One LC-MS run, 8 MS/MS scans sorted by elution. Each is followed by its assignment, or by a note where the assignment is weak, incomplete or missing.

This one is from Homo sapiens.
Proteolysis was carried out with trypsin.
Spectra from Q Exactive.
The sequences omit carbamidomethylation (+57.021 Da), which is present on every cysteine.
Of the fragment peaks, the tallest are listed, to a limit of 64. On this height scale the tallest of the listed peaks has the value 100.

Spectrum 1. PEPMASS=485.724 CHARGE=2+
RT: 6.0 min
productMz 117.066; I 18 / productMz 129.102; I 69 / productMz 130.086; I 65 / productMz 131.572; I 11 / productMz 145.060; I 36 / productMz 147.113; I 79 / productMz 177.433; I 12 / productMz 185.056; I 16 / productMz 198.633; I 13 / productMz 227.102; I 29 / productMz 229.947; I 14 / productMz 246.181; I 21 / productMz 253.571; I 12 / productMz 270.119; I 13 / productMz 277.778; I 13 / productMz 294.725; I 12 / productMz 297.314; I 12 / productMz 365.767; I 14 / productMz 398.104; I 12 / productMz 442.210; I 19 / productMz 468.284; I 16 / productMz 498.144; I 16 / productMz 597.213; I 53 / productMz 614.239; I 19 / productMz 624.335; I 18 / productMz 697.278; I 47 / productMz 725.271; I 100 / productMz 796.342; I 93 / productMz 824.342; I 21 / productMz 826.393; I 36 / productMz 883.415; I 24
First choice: SGSDEVQVK with a sodium ion in place of a proton (+21.982 Da) (unlocalised)
How sure: probable, 90%
Fragment annotation: 725.271: b7 | 796.342: a8 | 147.113: y1 | 129.102: y1-H2O | 130.086: y1-NH3 | 597.213: b6 | 697.278: a7 | 826.393: y7 | 145.060: b2 | 883.415: y8 | 246.181: y2 | 824.342: b8 | 442.210: y8^2 | 624.335: y5 | 117.066: a2 | 498.144: b5

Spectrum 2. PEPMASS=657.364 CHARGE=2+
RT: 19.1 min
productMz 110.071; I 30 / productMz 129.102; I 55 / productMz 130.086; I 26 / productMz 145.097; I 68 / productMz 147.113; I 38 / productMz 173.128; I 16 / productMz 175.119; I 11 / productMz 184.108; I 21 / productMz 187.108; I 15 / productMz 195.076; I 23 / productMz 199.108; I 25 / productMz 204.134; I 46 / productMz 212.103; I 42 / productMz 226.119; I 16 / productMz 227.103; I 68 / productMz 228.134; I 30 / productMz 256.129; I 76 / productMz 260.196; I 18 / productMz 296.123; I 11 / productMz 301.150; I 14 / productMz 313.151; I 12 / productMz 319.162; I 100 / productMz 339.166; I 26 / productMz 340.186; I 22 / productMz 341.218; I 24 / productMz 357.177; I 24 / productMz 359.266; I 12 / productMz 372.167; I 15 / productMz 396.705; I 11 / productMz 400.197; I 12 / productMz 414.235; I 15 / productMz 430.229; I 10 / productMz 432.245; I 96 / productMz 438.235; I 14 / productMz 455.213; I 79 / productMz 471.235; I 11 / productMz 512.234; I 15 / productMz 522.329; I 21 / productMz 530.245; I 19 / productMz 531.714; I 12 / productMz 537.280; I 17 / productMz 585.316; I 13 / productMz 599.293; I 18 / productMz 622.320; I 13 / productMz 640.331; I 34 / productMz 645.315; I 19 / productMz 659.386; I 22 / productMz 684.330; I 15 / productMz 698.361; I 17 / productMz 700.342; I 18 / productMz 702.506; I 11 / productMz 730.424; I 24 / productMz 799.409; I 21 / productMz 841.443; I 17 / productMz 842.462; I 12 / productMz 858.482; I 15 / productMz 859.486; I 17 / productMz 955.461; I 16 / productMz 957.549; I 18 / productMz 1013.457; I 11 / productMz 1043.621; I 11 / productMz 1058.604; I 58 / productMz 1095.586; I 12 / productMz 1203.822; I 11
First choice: (+26.02)-TQTVQAHYVLK
How sure: likely, 80%
Fragment annotation: 256.129: b2 | 1058.604: y9 | 129.102: y1-H2O | 147.113: y1 | 228.134: a2 | 110.071: imm H | 339.166: b3-H2O | 130.086: y1-NH3 | 357.177: b3 | 730.424: y6 | 659.386: y5 | 522.329: y4 | 957.549: y8 | 260.196: y2 | 955.461: b8 | 372.167: internal AHY | 858.482: y7 | 438.235: b4-H2O | 585.316: y10-NH3^2 | 400.197: internal HYV | 359.266: y3 | 396.705: b7^2 | 471.235: internal AHYV

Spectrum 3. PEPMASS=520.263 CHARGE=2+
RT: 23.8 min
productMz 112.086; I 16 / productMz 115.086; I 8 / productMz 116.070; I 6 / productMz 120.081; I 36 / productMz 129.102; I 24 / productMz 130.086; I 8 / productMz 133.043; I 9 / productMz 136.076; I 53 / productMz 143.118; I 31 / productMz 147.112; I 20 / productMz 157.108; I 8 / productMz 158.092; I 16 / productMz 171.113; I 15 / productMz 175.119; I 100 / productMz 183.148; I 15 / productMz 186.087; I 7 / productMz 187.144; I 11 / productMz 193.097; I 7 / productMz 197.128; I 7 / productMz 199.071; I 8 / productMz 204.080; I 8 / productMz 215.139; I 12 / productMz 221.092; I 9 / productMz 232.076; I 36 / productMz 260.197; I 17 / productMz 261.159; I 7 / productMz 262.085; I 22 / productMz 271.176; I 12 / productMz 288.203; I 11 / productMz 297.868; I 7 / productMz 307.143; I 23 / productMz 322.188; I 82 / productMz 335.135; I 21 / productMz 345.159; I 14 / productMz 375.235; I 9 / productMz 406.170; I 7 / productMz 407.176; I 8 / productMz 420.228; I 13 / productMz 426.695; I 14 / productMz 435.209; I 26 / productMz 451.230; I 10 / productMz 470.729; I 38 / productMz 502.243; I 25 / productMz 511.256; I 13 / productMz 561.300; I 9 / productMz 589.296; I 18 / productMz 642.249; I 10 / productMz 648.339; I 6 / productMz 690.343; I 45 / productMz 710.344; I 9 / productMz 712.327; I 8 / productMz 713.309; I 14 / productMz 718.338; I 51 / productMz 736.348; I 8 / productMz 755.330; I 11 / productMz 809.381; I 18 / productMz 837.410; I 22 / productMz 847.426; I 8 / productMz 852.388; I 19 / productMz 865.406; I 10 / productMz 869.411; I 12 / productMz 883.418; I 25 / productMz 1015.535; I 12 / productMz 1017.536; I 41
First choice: VAPLGEEFR, carrying a sodium ion in place of a proton (+21.982 Da) at an undetermined site
How sure: probable, 90%
Fragment annotation: 175.119: y1 | 322.188: y2 | 718.338: b7 | 690.343: a7 | 470.729: y8^2 | 120.081: imm F | 143.118: a2 | 435.209: y7^2 | 837.410: a8 | 852.388: y7-NH3 | 589.296: b6 | 158.092: y1-NH3 | 112.086: imm R-NH3 | 171.113: b2 | 426.695: y7-NH3^2 | 511.256: precursor-H2O^2 | 869.411: y7 | 755.330: y6-NH3 | 865.406: b8 | 451.230: y3 | 642.249: y5-NH3 | 561.300: a6 | 157.108: y1-H2O

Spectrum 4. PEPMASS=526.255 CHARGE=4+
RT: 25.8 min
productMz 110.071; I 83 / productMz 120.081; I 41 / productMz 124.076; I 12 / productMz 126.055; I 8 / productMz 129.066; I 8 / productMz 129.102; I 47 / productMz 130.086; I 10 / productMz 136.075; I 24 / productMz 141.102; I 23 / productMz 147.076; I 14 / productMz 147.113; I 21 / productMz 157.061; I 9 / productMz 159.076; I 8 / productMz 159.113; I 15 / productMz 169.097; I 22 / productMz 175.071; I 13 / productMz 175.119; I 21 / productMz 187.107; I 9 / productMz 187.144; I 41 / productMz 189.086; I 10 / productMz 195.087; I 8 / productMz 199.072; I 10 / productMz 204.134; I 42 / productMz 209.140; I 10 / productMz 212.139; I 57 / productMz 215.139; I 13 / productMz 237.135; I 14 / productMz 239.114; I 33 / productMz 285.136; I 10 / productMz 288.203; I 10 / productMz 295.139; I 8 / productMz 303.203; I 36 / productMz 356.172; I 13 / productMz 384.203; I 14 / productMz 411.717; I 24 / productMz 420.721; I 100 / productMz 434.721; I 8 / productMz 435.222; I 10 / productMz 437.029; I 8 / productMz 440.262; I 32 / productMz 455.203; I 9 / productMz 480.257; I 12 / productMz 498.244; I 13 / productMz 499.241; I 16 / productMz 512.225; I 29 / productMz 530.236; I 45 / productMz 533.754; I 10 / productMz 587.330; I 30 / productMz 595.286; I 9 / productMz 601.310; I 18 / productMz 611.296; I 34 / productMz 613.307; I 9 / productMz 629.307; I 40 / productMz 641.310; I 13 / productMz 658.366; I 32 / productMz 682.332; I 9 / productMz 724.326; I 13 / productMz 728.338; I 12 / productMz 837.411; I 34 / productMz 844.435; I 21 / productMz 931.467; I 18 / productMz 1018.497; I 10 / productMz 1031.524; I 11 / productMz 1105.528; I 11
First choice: no confident match

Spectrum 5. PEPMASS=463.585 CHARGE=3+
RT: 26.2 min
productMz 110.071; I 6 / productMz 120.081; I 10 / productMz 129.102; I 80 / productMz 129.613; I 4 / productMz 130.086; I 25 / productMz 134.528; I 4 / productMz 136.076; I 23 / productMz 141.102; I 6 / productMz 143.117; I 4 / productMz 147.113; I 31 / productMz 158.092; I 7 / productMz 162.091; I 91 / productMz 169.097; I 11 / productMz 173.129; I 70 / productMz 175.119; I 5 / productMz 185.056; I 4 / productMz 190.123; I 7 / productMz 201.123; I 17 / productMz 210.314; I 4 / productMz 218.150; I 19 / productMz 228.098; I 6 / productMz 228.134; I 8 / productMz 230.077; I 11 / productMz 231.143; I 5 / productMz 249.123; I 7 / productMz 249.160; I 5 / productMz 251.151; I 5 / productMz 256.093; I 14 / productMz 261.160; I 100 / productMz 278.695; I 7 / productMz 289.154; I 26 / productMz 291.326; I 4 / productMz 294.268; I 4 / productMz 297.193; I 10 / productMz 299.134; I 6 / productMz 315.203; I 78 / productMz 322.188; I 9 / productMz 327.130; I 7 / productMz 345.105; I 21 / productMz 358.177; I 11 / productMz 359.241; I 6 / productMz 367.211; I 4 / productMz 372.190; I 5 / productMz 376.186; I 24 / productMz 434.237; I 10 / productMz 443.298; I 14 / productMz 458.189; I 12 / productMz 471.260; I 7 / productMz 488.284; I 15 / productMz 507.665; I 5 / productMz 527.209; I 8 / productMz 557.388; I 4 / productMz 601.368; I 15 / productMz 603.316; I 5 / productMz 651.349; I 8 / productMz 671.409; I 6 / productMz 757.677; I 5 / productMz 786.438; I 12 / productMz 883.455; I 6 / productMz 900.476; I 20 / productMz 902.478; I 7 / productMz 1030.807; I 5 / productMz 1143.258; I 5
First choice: (+26.02)-VYSLNDDLKPAK
How sure: probable, 90%
Fragment annotation: 261.160: a2 | 129.102: y1-H2O | 315.203: y3 | 147.113: y1 | 289.154: b2 | 130.086: y1-NH3 | 376.186: b3 | 136.076: imm Y | 345.105: internal NDD | 900.476: y8 | 218.150: y2 | 201.123: y2-NH3 | 443.298: y4 | 786.438: y7 | 458.189: internal LNDD | 358.177: b3-H2O | 230.077: internal ND | 169.097: internal PA | 297.193: y3-H2O | 228.134: internal LN | 471.260: b4-H2O | 278.695: y5^2 | 141.102: internal PA-CO | 671.409: y6 | 883.455: y8-NH3 | 603.316: b5

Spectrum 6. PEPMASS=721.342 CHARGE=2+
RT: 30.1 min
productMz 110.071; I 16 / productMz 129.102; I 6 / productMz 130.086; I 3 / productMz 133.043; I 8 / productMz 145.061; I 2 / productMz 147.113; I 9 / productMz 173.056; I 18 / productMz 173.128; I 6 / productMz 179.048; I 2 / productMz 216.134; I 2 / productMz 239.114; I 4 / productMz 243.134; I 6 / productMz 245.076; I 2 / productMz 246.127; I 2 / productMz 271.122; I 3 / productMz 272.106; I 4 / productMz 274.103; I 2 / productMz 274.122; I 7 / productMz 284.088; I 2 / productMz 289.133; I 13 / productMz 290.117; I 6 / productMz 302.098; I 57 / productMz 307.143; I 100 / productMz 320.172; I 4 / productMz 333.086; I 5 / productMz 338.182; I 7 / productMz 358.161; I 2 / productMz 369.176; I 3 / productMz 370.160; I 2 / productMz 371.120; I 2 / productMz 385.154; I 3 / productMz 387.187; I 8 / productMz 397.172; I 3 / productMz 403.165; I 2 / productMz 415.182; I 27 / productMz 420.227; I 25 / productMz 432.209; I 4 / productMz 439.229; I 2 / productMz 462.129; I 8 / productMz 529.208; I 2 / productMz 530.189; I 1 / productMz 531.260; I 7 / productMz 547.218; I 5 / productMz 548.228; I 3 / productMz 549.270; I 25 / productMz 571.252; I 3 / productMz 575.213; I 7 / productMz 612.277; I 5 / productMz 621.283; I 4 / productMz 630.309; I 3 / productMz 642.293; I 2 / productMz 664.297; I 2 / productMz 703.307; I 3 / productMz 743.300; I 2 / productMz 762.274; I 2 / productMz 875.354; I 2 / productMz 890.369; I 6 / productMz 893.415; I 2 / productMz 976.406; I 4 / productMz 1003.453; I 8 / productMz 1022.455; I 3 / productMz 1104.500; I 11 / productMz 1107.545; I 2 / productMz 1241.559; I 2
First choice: SLHTLFGDELCK with a sodium ion in place of a proton (+21.982 Da) (unlocalised)
How sure: probable, 90%
Fragment annotation: 307.143: y2 | 549.270: y4 | 420.227: y3 | 110.071: imm H | 289.133: y2-H2O | 1104.500: y9 | 147.113: y1 | 133.043: imm C(cam) | 1003.453: y8 | 531.260: y4-H2O | 274.122: internal LC | 338.182: b3 | 243.134: internal EL | 290.117: y2-NH3 | 129.102: y1-H2O | 173.128: a2 | 890.369: y7 | 612.277: y10-H2O^2 | 621.283: y10^2 | 320.172: b3-H2O | 239.114: internal HT | 130.086: y1-NH3 | 1022.455: b9 | 385.154: internal ELC-H2O | 1241.559: y10 | 246.127: internal LC-CO | 893.415: b8 | 439.229: b4 | 743.300: y6 | 403.165: internal ELC

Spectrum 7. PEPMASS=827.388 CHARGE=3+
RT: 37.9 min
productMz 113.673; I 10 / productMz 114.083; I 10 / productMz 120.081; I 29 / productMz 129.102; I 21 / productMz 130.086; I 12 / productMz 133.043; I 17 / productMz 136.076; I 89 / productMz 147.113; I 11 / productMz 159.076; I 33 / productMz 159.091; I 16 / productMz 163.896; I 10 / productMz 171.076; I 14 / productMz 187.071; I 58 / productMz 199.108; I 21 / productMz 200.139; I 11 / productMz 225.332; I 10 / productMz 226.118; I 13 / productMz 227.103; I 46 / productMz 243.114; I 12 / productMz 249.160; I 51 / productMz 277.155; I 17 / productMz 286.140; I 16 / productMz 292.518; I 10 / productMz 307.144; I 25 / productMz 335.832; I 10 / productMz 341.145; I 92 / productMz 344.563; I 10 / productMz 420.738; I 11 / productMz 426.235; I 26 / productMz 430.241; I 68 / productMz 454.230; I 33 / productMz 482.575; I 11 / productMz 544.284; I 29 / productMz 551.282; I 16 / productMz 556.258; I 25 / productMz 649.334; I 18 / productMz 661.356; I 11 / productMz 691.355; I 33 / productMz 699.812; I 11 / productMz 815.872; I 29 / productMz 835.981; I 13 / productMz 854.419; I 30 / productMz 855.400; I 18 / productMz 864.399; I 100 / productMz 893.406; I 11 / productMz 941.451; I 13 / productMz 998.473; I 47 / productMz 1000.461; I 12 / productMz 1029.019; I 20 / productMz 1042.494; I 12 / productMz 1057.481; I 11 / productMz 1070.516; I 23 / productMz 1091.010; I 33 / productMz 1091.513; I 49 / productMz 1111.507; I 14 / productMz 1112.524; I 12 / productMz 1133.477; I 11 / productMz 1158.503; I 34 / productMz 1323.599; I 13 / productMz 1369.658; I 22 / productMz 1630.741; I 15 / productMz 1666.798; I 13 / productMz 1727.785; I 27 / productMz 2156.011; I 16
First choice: DAIPENLPPLTADFAEDKDVCK plus a sodium ion in place of a proton (+21.982 Da), site not determined
How sure: possible, 40%
Fragment annotation: 864.399: y15^2 | 341.145: internal PEN | 187.071: b2 | 1091.513: y19^2 isotope | 1091.010: y19^2 | 159.076: a2 | 454.230: internal IPEN | 815.872: y14^2 | 120.081: imm F | 1727.785: y15 | 307.144: y2 | 556.258: y9^2 | 1369.658: b13 | 129.102: y1-H2O | 855.400: y15-H2O^2 | 649.334: y5 | 133.043: imm C(cam) | 2156.011: b20-H2O | 551.282: internal PENLP | 1630.741: y14 | 1111.507: y9 | 130.086: y1-NH3 | 1042.494: y18^2 | 893.406: y7 | 147.113: y1

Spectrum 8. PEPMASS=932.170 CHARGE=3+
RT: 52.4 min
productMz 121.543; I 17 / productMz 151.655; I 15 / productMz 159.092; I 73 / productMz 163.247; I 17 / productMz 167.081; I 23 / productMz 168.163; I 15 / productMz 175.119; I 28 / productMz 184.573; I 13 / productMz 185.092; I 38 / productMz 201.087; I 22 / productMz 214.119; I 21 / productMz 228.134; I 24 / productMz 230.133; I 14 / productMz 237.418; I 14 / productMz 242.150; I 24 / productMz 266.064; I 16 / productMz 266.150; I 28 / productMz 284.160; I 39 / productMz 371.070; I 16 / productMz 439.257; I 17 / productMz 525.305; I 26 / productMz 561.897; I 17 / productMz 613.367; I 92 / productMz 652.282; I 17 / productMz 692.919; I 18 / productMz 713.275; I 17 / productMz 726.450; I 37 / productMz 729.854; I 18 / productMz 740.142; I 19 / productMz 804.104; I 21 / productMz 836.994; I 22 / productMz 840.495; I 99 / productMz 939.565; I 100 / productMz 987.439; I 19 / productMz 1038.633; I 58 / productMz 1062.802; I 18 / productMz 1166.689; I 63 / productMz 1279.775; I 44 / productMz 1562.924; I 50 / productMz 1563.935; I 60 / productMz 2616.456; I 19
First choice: ETWTTSVAEVQPSVLQVVNLPLVER
How sure: probable, 90%
Fragment annotation: 939.565: y8 | 840.495: y7 | 613.367: y5 | 159.092: imm W | 1166.689: y10 | 1563.935: y14 isotope | 1038.633: y9 | 1562.924: y14 | 1279.775: y11 | 284.160: internal PSV | 185.092: internal PS | 726.450: y6 | 175.119: y1 | 266.150: internal PSV-H2O | 525.305: internal PSVLQ | 228.134: internal VQ | 242.150: internal LQ | 167.081: internal PS-H2O | 836.994: y15-H2O^2 | 201.087: internal AE | 214.119: internal VN | 987.439: b9-H2O | 439.257: internal PLVE